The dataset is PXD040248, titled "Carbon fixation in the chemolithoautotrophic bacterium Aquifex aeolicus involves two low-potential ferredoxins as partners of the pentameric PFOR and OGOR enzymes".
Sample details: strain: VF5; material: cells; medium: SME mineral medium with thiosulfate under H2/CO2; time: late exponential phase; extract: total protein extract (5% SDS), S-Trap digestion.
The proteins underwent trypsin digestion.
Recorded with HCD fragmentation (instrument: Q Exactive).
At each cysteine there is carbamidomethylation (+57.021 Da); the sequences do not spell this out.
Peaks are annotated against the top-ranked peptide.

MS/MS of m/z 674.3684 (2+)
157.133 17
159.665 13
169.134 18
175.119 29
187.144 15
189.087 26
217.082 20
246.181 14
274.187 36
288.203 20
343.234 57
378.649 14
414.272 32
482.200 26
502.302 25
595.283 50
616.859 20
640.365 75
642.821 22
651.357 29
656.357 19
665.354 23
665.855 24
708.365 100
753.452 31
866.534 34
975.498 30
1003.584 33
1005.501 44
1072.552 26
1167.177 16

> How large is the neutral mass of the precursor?
Computed: 1346.722 Da. Method: (m/z − 1.00728) × 2.

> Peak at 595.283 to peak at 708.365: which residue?
Observed 113.082, residue mass 113.084, matched to leucine or isoleucine (L/I).

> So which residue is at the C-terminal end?
The residue is lysine (K).

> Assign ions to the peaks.
246.181 y2; 343.234 y3; 414.272 y4; 640.365 y6; 753.452 y7; 866.534 y8; 1003.584 y9; 502.302 y9++; 616.859 y12++; 482.200 b5; 595.283 b6; 708.365 b7; 1005.501 b10; 665.354 parent-H2O++; 665.855 parent-NH3++

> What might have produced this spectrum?
DAGTHIIPEAPVK 99%

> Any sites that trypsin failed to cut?
Missed cleavages: none.

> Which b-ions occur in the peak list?
b5, b6, b7 and b10.

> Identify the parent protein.
Cytidylate kinase (cmk, O67907), residues 124 to 136.

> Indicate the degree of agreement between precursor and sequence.
That is an error of +2.1 ppm, since the calculated m/z is 674.3670.